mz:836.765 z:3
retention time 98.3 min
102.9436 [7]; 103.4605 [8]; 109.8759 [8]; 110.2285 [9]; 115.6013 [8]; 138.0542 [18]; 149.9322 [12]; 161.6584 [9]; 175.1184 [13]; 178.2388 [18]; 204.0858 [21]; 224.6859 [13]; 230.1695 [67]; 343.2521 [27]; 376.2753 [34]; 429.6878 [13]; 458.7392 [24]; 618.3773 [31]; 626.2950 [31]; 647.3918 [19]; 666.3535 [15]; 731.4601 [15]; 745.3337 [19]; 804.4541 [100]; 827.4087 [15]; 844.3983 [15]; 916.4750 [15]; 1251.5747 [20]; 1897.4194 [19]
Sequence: (+229.16)-LFSSHDYGDPQEATLGANK(+229.16) (90%)
Theoretical neutral mass: 2507.2698 Da
Intensity explained: 42%
Cleavages seen: 6 of 18
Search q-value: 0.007
Protein: peptidylprolyl isomerase (FKBP10, A0ABI8A139)
Species: Felis catus
Measured neutral mass: 2507.273 Da
Stretches of unproven order: F2-D6, Y7-D9, P10-T14, G16-N18
Peak identities: 376.2753 (y(1)), 618.3773 (y(4)), 731.4601 (y(5)), 343.2521 (b(1)), 916.4750 (b(6)), 458.7392 (b(6)(2+)), 1251.5747 (b(9)), 626.2950 (b(9)(2+)), 230.1695 (tag ion)

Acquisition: The sample was prepared from Felis catus. Experimental condition: material: kidney cortex. Protein cleavage by trypsin. The instrument was Orbitrap Fusion Lumos.